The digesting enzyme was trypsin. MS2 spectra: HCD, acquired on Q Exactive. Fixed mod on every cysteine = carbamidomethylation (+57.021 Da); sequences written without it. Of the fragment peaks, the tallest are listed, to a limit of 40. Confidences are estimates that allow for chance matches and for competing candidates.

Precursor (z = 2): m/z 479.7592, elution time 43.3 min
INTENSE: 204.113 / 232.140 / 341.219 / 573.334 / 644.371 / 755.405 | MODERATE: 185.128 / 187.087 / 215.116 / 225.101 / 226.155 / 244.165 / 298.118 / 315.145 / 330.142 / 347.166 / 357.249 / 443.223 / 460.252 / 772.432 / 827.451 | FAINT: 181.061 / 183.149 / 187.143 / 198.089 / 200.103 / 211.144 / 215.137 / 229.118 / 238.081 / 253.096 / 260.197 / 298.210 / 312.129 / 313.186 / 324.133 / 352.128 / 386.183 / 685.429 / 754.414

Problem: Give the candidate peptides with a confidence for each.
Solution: WQAILDGR (99%)

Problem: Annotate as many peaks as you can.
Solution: 185.13 AI internal, 200.10 QA internal, 215.12 y2-NH3, 229.12 LD internal, 232.14 y2, 298.12 b2-NH3, 298.21 AIL internal, 313.19 QAI internal, 315.15 b2, 330.14 y3-NH3, 347.17 y3, 386.18 b3, 443.22 y4-NH3, 460.25 y4, 573.33 y5, 644.37 y6, 754.41 y7-H2O, 755.41 y7-NH3, 772.43 y7

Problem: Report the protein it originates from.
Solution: Phosphodiesterase (LMXM_15_1481, E9AQE5), residues 924 to 931 (not unique: other genes encoding it, 1).

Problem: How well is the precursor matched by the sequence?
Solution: The computed m/z is 479.7589; the error is therefore +0.7 ppm.

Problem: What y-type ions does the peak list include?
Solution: y2, y3, y4, y5, y6 and y7.